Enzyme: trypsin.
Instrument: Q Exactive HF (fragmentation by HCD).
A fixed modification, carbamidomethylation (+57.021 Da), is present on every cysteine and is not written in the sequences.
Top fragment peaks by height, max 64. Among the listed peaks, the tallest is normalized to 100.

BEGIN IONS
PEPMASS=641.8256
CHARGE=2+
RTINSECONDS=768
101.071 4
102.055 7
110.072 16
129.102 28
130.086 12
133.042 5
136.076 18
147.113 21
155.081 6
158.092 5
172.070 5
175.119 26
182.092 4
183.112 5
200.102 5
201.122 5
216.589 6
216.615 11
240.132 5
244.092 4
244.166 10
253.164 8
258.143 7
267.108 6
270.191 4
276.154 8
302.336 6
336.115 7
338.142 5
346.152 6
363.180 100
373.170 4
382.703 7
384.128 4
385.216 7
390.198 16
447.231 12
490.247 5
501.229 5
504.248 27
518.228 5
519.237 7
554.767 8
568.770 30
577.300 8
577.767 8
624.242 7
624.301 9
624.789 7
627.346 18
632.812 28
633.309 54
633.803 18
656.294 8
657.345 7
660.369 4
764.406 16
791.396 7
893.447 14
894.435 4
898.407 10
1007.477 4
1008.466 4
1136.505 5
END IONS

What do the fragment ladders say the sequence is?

The precursor sits at m/z 641.8256 with charge 2+, so the neutral mass is 1281.637 Da.

y-ion series, C-terminus onward, starting at 19.018 (water plus a proton):
y1 147.113: +128.095 = K
y2 276.154: +129.041 = E
y3 390.198: +114.044 = N
y4 519.237: +129.039 = E
y5 656.294: +137.057 = H
Last y -> MH+ (whole peptide): 626.35 = a gap, not read here

From the N-terminus, the b series, with one proton (1.007) as its origin:
b2 270.191: +269.184 = perhaps L/I + R (order unknown)
b3 385.216: +115.025 = D
b5 627.346: +242.130 = perhaps E + L/I, or K + N (order unknown)
b6 764.406: +137.060 = H
b7 893.447: +129.041 = E
b8 1007.477: +114.030 = N
Taking water and the last b ion from MH+ leaves 257.16 = perhaps E + K, or R + T (order unknown)

These singly charged ions give only part of the sequence: <gap 269.184>D<gap 242.130>HENEK.

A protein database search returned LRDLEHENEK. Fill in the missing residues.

Gap 269.184 -> LR (269.185)
Gap 242.130 -> LE (242.127)
The peptide's calculated mass is 1281.631 Da.

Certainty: 0.99
Annotation: immonium E at 102.055 | immonium H at 110.072 | y1-H2O+ at 129.102 | y1-NH3+ at 130.086 | y1+ at 147.113 | int(EN) at 244.092 | b2-NH3+ at 253.164 | y2-H2O+ at 258.143 | int(EH) at 267.108 | b2+ at 270.191 | y2+ at 276.154 | y3-NH3+ at 373.170 | b6++ at 382.703 | b3+ at 385.216 | y3+ at 390.198 | b7++ at 447.231 | y4-H2O+ at 501.229 | b8++ at 504.248 | y4+ at 519.237 | b9++ at 568.770 | b5+ at 627.346 | precursor-H2O++ at 632.812 | precursor-NH3++ at 633.309 | y5+ at 656.294 | b6+ at 764.406 | b7+ at 893.447 | b8+ at 1007.477